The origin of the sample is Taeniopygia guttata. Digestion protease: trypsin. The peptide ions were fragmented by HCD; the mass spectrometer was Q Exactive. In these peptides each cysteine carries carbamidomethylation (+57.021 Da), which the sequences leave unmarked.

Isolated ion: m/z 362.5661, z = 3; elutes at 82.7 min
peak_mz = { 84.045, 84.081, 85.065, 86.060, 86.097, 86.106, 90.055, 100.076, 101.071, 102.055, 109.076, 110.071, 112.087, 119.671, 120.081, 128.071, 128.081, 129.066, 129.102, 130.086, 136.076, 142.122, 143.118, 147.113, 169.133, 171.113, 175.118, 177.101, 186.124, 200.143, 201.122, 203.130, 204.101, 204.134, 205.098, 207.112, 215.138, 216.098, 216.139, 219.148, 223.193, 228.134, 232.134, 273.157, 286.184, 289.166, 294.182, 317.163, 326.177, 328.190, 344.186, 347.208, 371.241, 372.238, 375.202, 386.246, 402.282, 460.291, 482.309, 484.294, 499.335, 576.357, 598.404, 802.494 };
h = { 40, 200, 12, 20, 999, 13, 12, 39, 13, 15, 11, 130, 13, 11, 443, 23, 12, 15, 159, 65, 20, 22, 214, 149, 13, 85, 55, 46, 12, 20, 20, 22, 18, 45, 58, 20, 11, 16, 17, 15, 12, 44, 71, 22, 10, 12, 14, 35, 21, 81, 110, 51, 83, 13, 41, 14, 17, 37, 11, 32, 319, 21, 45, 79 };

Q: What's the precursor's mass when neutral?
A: Computed: 1084.676 Da. Method: (m/z − 1.00728) × 3.

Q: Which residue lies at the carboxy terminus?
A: Lysine, written K.

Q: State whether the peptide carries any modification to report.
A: No, there is none to report.

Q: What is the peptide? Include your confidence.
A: LGIGFVPVRK [99%]

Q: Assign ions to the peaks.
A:
84.081  imm. K-NH3
86.097  imm. L/I
112.087  imm. R-NH3
120.081  imm. F
129.102  y1-H2O
130.086  y1-NH3
143.118  a2
147.113  y1
171.113  b2
177.101  GF-CO internal
205.098  GF internal
228.134  GIG internal
375.202  GIGF internal
402.282  y3
482.309  y4-NH3
499.335  y4
598.404  y5
802.494  y7